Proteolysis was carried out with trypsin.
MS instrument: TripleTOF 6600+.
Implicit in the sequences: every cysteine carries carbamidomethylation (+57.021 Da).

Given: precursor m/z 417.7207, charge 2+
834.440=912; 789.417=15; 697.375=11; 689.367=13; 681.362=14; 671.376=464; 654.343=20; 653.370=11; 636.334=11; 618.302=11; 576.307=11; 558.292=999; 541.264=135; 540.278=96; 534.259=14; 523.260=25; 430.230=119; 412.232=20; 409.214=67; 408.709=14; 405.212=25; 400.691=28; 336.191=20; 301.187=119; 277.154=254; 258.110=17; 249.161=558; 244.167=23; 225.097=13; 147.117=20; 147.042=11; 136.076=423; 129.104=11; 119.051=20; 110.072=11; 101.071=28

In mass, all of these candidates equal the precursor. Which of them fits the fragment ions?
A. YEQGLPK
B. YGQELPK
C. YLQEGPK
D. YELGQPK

C. How many b and y ions does each candidate match? 3 for A, 3 for B, 9 for C and 3 for D.

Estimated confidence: firm
Peak assignments:
* 101.07 = immonium Q
* 129.10 = y_1-H2O
* 136.08 = immonium Y
* 244.17 = y_2
* 249.16 = a_2
* 258.11 = internal QE
* 277.15 = b_2
* 301.19 = y_3
* 336.19 = y_6^2+
* 405.21 = b_3
* 409.21 = prec-NH3^2+
* 430.23 = y_4
* 534.26 = b_4
* 540.28 = y_5-H2O
* 541.26 = y_5-NH3
* 558.29 = y_5
* 653.37 = y_6-H2O
* 654.34 = y_6-NH3
* 671.38 = y_6
* 834.44 = prec